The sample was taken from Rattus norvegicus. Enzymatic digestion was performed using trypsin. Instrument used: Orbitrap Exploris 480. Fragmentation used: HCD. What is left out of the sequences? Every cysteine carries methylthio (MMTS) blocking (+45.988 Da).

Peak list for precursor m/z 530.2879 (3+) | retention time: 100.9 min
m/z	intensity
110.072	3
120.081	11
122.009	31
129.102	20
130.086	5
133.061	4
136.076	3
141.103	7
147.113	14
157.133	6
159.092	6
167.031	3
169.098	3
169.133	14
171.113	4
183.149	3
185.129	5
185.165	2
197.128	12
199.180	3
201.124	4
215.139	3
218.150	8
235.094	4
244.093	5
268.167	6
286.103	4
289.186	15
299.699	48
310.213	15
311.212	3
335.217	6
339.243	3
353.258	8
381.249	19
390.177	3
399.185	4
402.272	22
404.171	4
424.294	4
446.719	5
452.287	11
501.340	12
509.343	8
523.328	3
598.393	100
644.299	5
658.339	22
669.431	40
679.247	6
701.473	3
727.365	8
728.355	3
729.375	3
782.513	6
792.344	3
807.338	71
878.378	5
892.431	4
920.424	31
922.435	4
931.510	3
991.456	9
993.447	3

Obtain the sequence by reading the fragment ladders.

The precursor sits at m/z 530.2879 with charge 3+, so the neutral mass is 1587.842 Da.

Beginning at water plus a proton (19.018), read the y ions from the C-terminus:
y1 147.113: +128.095 = K
y2 218.150: +71.037 = A
y3 289.186: +71.036 = A
y4 402.272: +113.086 = L/I
y5 501.340: +99.068 = V
y6 598.393: +97.053 = P
y7 669.431: +71.038 = A
y8 782.513: +113.082 = L/I
y9 931.510: +148.997 = C(+45.99)
MH+ - last y ion: 657.34 = an unresolved gap

The b series is read from the N-terminus and starts from a proton (1.007):
b ion 339.243: +338.236 = an unresolved gap
b ion 509.343: +170.100 = a gap (could be A + V, or G + L/I, in either order)
b ion 658.339: +148.996 = C(+45.99)
b ion 807.338: +148.999 = C(+45.99)
b ion 920.424: +113.086 = L/I
b ion 991.456: +71.032 = A

Combined: <gap 338.236><gap 170.100>CCLAPVLAAK. These steps give only the mass of each gap. Mass does not tell L from I, so L stands for either.

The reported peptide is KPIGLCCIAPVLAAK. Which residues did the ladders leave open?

The gap of 338.236 is KPI, calculated 338.232.
The gap of 170.100 is GL, calculated 170.106.
Peptide mass: 1587.837 Da (calculated).

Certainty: near certain, 99%
Peak assignments: 129.10 = y_1-H2O, 130.09 = y_1-NH3, 141.10 = AP-CO internal, 147.11 = y_1, 157.13 = IA-CO internal, 169.10 = AP internal, 169.13 = PV-CO internal, 171.11 = IG internal, 185.13 = IA internal, 197.13 = PV internal, 201.12 = y_2-NH3, 218.15 = y_2, 268.17 = PIG internal, 289.19 = y_3, 299.70 = y_6^2, 310.21 = PVL internal, 335.22 = y_7^2, 339.24 = b_3, 381.25 = PIGL internal, 402.27 = y_4, 404.17 = b_7^2, 452.29 = PVLAA internal, 501.34 = y_5, 509.34 = b_5, 598.39 = y_6, 658.34 = b_6, 669.43 = y_7, 679.25 = PIGLCC internal, 782.51 = y_8, 807.34 = b_7, 892.43 = a_8, 920.42 = b_8, 931.51 = y_9, 991.46 = b_9